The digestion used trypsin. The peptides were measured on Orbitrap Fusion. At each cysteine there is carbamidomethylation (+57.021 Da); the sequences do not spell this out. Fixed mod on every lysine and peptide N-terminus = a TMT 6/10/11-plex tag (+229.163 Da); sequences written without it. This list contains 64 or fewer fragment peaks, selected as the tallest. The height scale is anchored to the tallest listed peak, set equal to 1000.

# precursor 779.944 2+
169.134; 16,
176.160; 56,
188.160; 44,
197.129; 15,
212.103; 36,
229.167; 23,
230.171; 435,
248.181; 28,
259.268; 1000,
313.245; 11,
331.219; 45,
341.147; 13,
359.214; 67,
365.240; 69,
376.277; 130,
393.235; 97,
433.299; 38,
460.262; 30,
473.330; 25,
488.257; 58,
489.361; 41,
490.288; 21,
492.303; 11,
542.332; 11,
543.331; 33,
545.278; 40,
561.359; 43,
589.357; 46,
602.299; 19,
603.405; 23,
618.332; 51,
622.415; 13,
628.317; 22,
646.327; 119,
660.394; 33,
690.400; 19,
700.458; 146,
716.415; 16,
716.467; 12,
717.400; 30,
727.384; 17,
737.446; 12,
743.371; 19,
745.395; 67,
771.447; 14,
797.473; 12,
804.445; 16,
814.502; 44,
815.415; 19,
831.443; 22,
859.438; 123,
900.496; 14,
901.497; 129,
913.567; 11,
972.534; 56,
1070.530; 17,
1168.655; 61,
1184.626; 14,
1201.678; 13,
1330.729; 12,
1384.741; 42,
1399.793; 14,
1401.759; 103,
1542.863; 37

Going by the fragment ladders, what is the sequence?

The precursor's neutral mass is 1557.873 Da, given m/z 779.944 and charge 2+.

y-ion series, C-terminus onward, starting at 19.018 (water plus a proton):
y1 376.277: +357.259 = K(+229.16)
y2 489.361: +113.084 = L/I
y3 603.405: +114.044 = N
y4 700.458: +97.053 = P
y5 814.502: +114.044 = N
y6 913.567: +99.065 = V
Gap from the last y ion to MH+: 645.31 = a gap that this step does not resolve

b ladder (N-terminus first), start = proton (1.007):
b1 359.214: +358.207 = E with the terminal +229.16
b2 488.257: +129.043 = E
b3 545.278: +57.021 = G
b4 646.327: +101.049 = T
b5 745.395: +99.068 = V
b6 859.438: +114.043 = N
b8 1070.530: +211.092 = a gap, perhaps N + P
Going from the last b ion to the whole peptide (MH+ minus water): 470.34 = a gap, perhaps K(+229.16) + L/I

For the matched peptide, EEGTVNPNLK, the calculated mass is 1557.877 Da. The ladders do not distinguish L from I.

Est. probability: 99%
Interpreted peaks: intact tag 230.171 | a1+ 331.219 | b1+ 359.214 | y1+ 376.277 | a2+ 460.262 | b2+ 488.257 | y2+ 489.361 | b3+ 545.278 | y3+ 603.405 | a4+ 618.332 | b4-H2O+ 628.317 | b4+ 646.327 | y4+ 700.458 | a5+ 717.400 | b5-H2O+ 727.384 | b5+ 745.395 | y5-NH3+ 797.473 | y5+ 814.502 | a6+ 831.443 | b6+ 859.438 | y6+ 913.567 | b8+ 1070.530
Likely interfering peptide: YPVAPNEQGK (2+, m/z 780.94): y2+ 433.299 | b2+ 490.288 | y3+ 561.359 | b3+ 589.357 | b4+ 660.394 | y4+ 690.400 | y5+ 804.445 | y6+ 901.497 | y7+ 972.534 | y9+ 1168.655